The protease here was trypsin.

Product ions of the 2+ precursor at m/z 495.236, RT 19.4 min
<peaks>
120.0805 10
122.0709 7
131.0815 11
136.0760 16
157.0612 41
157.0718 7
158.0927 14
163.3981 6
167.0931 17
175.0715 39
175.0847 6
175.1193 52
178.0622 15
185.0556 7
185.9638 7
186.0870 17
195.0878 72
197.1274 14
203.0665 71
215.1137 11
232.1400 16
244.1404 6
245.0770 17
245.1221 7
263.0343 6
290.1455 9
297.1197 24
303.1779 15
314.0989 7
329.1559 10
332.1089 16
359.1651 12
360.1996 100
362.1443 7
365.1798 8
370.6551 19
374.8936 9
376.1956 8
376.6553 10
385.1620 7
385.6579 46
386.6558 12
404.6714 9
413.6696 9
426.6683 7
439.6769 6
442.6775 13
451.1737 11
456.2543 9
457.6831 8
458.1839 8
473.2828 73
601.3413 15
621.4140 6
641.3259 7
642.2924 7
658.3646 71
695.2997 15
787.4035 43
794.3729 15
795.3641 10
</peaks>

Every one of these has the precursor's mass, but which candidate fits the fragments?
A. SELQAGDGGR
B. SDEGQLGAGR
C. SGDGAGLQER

SDEGQLGAGR (B). b and y ions that find a matching peak: 2 for A, 10 for B and 1 for C.

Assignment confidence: 99%
Annotation: y1 = 175.1193 | y2 = 232.1400 | y3 = 303.1779 | y4 = 360.1996 | y5 = 473.2828 | y6 = 601.3413 | y7 = 658.3646 | y8 = 787.4035 | b2 = 203.0665 | b3 = 332.1089 | y1-NH3 = 158.0927 | y2-NH3 = 215.1137 | y5-NH3 = 456.2543 | b2-H2O = 185.0556 | b3-H2O = 314.0989 | a2 = 175.0715 | internal-GQ = 186.0870 | internal-DE = 245.0770